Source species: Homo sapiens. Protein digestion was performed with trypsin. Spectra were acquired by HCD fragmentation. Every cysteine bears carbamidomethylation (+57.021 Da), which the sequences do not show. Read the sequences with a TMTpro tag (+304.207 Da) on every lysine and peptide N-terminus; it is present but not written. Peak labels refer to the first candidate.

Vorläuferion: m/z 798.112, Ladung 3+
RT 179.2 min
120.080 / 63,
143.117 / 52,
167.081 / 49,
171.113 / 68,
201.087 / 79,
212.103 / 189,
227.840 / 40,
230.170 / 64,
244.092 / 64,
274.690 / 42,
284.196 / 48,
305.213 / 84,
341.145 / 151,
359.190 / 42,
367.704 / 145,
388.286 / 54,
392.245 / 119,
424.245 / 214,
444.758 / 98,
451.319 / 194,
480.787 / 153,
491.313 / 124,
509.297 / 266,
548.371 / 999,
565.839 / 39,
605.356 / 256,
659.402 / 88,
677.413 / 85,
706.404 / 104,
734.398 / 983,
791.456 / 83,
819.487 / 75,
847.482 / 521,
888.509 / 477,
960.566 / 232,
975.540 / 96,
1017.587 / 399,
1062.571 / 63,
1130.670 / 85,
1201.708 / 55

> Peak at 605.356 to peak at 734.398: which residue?
The gap comes to 129.042. The residue that fits is glutamate (E), residue mass 129.043.

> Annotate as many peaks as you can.
y_1	451.319
y_2	548.371
y_2^2	274.690
y_3	677.413
y_4	791.456
y_5	888.509
y_5^2	444.758
y_6	975.540
y_7	1062.571
b_1	392.245
b_2	491.313
b_3	605.356
b_4	734.398
b_5	847.482
b_6	960.566
b_7	1017.587
b_8	1130.670
b_9	1201.708
y_3-H2O	659.402
a_4	706.404
a_5	819.487
int. LG-CO	143.117
int. LG	171.113
int. AE	201.087
int. PN	212.103
int. NE	244.092
int. ILG	284.196
int. PNE	341.145
tag ion	305.213

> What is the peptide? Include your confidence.
#1 SVNEILGLAESSPNEPK (confidence 99%)